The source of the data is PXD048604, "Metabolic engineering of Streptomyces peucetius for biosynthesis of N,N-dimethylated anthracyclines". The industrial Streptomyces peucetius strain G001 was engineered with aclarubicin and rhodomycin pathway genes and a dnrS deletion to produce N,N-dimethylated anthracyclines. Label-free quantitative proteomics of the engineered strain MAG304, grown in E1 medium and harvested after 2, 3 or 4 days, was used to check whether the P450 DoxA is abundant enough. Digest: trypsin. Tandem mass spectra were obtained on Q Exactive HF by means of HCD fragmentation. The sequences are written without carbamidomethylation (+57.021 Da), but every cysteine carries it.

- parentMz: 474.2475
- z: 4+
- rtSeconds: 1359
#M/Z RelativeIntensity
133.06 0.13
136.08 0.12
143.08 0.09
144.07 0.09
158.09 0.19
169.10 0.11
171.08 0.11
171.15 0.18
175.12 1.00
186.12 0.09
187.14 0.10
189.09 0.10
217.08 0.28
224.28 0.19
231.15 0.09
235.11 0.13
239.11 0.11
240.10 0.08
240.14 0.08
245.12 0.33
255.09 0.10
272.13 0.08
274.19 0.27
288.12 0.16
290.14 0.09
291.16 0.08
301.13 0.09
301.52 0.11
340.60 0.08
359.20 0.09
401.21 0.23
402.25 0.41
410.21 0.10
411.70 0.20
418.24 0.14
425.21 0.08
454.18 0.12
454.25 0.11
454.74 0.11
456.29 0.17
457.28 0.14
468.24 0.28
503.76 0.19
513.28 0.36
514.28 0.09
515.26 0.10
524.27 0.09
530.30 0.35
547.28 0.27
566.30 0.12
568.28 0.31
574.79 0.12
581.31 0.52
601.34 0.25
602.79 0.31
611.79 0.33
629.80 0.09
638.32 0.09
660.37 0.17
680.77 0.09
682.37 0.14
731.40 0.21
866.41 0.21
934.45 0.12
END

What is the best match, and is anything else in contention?
AAEQHRELAESAAQQVR
Probability correct: 0.90

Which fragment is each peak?
143.08: b2
158.09: y1-NH3
175.12: y1
189.09: ES-CO internal
217.08: ES internal
272.13: b3
274.19: y2
288.12: AES internal
402.25: y3
411.70: b7++
468.24: b8++
503.76: b9++
513.28: y4-NH3
530.30: y4
568.28: b10++
601.34: y5
602.79: b11-H2O++
611.79: b11++